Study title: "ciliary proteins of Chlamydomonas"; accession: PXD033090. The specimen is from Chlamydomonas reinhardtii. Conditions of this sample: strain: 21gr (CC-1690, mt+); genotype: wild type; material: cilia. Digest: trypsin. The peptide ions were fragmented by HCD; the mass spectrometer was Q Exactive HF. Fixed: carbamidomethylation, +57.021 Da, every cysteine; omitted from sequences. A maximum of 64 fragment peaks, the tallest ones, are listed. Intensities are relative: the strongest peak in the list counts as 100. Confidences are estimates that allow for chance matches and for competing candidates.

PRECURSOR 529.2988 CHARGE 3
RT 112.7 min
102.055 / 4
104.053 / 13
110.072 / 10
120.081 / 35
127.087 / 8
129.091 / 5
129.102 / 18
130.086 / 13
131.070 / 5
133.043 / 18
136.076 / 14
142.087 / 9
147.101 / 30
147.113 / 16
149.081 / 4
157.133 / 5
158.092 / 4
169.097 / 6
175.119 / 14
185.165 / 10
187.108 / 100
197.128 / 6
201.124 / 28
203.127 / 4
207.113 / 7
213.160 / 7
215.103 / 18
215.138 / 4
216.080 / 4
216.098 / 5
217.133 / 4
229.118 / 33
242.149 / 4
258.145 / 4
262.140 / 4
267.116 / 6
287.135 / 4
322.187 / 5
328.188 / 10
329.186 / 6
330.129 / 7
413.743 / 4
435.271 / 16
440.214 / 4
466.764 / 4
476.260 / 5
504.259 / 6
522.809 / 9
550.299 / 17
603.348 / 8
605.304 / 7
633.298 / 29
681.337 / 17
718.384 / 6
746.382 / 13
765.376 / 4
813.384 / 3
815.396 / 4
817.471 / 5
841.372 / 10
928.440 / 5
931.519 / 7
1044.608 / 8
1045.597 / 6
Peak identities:
129.102: y1-H2O
130.086: y1-NH3
147.113: y1
187.108: a2
215.103: b2
328.188: VDL internal
330.129: b3
522.809: y9 2+
603.348: y5
817.471: y7
931.519: y8
1044.608: y9
Suggested sequence: DVDLVLNTIKDNVK
How sure: 0.99
Monoisotopic mass: 1584.8723 Da
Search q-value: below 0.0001
Order not fixed by the main ion series: D1-V2, L4-V5, T8-I9, K10-V13